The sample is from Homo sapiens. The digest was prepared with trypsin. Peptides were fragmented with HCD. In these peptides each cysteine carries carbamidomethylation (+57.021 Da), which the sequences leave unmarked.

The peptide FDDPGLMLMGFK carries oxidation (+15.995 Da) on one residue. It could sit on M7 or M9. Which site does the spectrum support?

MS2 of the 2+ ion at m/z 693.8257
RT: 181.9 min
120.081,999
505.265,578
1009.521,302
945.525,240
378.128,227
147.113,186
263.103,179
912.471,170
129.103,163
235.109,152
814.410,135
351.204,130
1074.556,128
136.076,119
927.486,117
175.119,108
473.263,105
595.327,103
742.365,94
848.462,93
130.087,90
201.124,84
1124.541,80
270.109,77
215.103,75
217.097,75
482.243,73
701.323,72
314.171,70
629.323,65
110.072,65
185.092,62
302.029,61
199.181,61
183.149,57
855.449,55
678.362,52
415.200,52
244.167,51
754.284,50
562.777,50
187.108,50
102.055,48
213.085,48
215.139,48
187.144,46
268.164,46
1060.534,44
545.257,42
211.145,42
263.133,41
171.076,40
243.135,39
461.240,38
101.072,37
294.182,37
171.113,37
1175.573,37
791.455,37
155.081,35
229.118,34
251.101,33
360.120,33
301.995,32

The modification is on M7: FDDPGLM[Oxidation]LMGFK. The signal assigned to y4+ at 482.243 and y5+ at 595.327 is compatible with M7 and not with M9.

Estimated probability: 99%
Ion assignments:
120.08: imm(F)
129.10: y1-H2O+
130.09: y1-NH3+
147.11: y1+
155.08: int(PG)
171.11: int(GL)
185.09: int(DP-CO)
213.09: int(DP)
235.11: a2+
263.10: b2+
268.16: int(PGL)
270.11: int(DPG)
294.18: y2+
351.20: y3+
360.12: b3-H2O+
378.13: b3+
415.20: int(PGLM[Oxidation])
473.26: y9-CH4SO++
482.24: y4+
505.27: y9++
562.78: y10++
595.33: y5+
678.36: y6-CH4SO+
742.37: y6+
791.46: y7-CH4SO+
855.45: y7+
912.47: y8+
945.53: y9-CH4SO+
1009.52: y9+
1124.54: y10+
1175.57: y11-CH4SO+